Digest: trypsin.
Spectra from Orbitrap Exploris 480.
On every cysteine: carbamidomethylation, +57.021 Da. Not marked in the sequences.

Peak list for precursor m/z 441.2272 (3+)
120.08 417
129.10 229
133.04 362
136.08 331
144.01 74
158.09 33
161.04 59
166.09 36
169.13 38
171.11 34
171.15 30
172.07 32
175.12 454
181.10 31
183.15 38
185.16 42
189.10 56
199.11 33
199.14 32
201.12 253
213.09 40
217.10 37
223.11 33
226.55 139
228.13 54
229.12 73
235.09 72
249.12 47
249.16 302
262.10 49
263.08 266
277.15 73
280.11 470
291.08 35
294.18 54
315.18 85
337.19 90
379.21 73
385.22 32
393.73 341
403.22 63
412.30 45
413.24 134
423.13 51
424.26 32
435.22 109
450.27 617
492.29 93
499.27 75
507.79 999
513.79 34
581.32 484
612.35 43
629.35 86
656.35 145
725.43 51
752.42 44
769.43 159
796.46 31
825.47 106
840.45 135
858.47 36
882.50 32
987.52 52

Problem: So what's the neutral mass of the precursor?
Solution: First m/z − 1.00728, then × 3: 1320.660 Da.

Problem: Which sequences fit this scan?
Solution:
1) CFDILNRLDR: 0.99

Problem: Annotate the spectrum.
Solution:
m/z 120.08: immonium F
m/z 133.04: a1
m/z 158.09: y1-NH3
m/z 175.12: y1
m/z 201.12: internal DI-CO
m/z 228.13: internal LN
m/z 229.12: internal DI
m/z 280.11: a2
m/z 337.19: y5++
m/z 385.22: y3-H2O
m/z 393.73: y6++
m/z 423.13: b3
m/z 435.22: p-H2O+++
m/z 450.27: y7++
m/z 499.27: y8-NH3++
m/z 507.79: y8++
m/z 581.32: y9++
m/z 656.35: y5-NH3
m/z 769.43: y6-NH3

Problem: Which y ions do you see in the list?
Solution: y1, y5, y6, y7, y8 and y9.

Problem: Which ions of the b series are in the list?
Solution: b3.

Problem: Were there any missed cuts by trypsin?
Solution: 1 missed, following R7.